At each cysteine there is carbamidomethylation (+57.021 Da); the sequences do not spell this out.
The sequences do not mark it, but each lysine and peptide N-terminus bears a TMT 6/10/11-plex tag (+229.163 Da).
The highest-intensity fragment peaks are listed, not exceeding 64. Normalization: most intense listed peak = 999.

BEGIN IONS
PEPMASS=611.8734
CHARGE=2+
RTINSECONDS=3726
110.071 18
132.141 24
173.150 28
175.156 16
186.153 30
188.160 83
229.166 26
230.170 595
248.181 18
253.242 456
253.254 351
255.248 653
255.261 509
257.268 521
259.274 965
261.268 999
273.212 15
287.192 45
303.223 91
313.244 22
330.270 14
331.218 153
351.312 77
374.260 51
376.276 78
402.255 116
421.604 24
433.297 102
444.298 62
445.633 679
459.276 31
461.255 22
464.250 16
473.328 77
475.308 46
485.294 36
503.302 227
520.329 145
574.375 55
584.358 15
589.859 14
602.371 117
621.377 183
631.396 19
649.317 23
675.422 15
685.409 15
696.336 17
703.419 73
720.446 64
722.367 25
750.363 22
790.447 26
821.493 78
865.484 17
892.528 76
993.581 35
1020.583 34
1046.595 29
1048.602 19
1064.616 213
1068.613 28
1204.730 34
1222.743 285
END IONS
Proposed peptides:
* TATVTSGK (prob. 99%)
Mods: only the fixed ones
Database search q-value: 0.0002
Neutral mass: 1221.732 Da
Order not shown by the fragments: none
Assignments: [(230.170, "whole tag"), (303.223, "a1"), (331.218, "b1"), (374.260, "a2"), (376.276, "y1"), (402.255, "b2"), (433.297, "y2"), (475.308, "a3"), (485.294, "b3-H2O"), (503.302, "b3"), (520.329, "y3"), (584.358, "b4-H2O"), (602.371, "b4"), (621.377, "y4"), (675.422, "a5"), (685.409, "b5-H2O"), (703.419, "b5"), (720.446, "y5"), (790.447, "b6"), (821.493, "y6"), (892.528, "y7"), (1222.743, "prec")]
Looks chimeric with: GSSMGTPK, 2+, precursor 611.85. Ions: b3 461.255, y2 473.328, y3 574.375, y4 631.396, b5 649.317, b6 750.363

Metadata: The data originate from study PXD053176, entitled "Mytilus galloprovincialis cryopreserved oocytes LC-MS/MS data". This sample is of Mytilus galloprovincialis origin. Sample conditions: material: oocytes; multiplexed conditions: seawater control, DMSO 1.5 M, ethylene glycol 1.5 M, each cryoprotectant with flash freezing or monitored slow freezing; fraction: 5. Enzymatic digestion was performed using trypsin. What were the spectra measured on? LTQ Orbitrap Elite.